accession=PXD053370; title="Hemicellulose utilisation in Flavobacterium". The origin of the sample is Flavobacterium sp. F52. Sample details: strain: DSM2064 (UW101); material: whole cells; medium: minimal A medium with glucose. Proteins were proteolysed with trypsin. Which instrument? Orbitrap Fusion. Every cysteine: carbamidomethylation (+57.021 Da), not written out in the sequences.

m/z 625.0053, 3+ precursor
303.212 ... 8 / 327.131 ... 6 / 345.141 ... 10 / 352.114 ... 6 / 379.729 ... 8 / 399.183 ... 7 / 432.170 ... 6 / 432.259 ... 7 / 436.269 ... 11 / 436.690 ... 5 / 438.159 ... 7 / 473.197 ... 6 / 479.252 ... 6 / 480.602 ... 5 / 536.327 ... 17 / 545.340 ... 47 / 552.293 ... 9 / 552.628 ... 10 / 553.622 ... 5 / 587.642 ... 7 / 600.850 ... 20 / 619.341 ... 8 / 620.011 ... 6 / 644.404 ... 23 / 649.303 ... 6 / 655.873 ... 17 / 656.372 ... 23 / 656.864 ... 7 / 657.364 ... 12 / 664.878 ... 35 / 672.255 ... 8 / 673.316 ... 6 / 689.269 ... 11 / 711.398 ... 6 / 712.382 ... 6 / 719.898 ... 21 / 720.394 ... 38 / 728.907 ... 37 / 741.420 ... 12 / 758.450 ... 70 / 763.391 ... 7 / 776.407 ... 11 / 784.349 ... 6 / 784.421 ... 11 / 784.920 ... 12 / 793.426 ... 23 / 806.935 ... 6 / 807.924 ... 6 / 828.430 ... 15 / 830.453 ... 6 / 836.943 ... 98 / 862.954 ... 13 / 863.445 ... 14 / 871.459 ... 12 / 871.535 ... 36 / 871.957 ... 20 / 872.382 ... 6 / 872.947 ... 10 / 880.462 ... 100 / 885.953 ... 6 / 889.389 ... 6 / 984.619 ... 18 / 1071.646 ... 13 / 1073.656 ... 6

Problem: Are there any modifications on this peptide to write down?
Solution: None.

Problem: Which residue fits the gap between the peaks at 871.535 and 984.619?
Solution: The gap equals 113.084 and corresponds to leucine or isoleucine (L/I), which has a residue mass of 113.084.

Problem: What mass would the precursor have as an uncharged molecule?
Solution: First m/z − 1.00728, then × 3: 1871.994 Da.

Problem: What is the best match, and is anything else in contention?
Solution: LSSEQQESLLNVLEKR
Confidence in the match: confident

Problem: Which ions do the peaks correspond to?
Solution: 303.212 (y2), 327.131 (int. SEQ-H2O), 345.141 (int. SEQ), 379.729 (y6++), 399.183 (b4-H2O), 432.170 (int. SSEQ), 432.259 (y3), 436.269 (y7++), 473.197 (int. SEQQ), 536.327 (y9++), 545.340 (y4), 600.850 (y10++), 644.404 (y5), 655.873 (y11-H2O++), 656.372 (y11-NH3++), 664.878 (y11++), 673.316 (b6), 719.898 (y12-H2O++), 720.394 (y12-NH3++), 728.907 (y12++), 741.420 (y6-NH3), 758.450 (y6), 784.349 (b7-H2O), 784.421 (y13-H2O++), 784.920 (y13-NH3++), 793.426 (y13++), 828.430 (y14-NH3++), 836.943 (y14++), 871.459 (y15-H2O++), 871.535 (y7), 871.957 (y15-NH3++), 880.462 (y15++), 889.389 (b8), 984.619 (y8), 1071.646 (y9)

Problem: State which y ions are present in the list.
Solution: y2, y3, y4, y5, y6, y7, y8, y9, y10, y11, y12, y13, y14 and y15.

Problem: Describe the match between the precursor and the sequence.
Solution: Computed m/z 625.0057, giving -0.6 ppm error.